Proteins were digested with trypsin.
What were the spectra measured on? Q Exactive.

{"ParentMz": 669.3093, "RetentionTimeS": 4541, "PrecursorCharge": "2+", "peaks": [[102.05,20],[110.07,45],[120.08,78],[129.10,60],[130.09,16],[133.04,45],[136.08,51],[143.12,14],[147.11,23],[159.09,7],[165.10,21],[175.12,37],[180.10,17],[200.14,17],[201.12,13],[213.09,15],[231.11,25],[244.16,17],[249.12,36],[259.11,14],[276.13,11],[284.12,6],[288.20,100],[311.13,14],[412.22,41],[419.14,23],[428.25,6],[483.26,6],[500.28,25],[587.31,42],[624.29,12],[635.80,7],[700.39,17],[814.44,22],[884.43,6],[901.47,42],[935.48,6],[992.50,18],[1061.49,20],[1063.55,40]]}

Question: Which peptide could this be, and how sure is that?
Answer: EFC(cam)SNLSPDIR - firm, 99%

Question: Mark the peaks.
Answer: a1 102.05; imm(F) 120.08; imm(C(cam)) 133.04; y1 175.12; int LS 201.12; int PD 213.09; a2 249.12; b2-H2O 259.11; y2 288.20; int NLSP 412.22; b3-H2O 419.14; y4-NH3 483.26; y4 500.28; y5 587.31; y6 700.39; y7 814.44; y8 901.47; y9 1061.49

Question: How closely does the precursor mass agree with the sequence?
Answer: Calculation gives m/z 669.3114, hence an error of -3.1 ppm.

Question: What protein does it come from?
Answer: PPP2R1 (MEDL_18383, A0A8S3R522), residues 309 to 319.